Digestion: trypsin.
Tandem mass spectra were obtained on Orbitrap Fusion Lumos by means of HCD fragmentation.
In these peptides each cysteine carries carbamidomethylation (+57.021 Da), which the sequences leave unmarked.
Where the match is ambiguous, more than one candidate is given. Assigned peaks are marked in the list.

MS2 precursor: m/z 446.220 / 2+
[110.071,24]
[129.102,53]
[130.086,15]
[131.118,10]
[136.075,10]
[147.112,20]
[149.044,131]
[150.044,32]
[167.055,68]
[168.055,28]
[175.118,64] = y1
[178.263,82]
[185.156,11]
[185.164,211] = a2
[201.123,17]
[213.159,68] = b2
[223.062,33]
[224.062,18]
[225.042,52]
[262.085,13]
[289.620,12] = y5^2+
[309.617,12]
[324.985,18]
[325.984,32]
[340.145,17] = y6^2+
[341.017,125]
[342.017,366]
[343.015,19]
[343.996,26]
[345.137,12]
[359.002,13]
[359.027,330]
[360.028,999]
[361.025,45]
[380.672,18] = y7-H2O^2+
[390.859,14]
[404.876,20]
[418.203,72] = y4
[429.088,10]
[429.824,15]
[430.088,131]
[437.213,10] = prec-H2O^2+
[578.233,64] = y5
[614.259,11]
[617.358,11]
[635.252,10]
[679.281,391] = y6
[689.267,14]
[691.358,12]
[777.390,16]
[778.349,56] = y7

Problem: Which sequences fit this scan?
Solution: IVTCGADR
Match confidence: very high
Could also be: none close

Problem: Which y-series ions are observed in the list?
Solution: y1, y4, y5, y6 and y7.

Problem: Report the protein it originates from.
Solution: Actin-related protein 2/3 complex subunit (ARPC1A, A0A2I3M6S4, Papio anubis), residues 67 to 74.

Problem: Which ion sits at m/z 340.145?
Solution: The peak at m/z 340.145 belongs to y6^2+, i.e. the last 6 residues (TCGADR), charge 2+.

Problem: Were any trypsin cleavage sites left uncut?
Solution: Missed cleavages: none.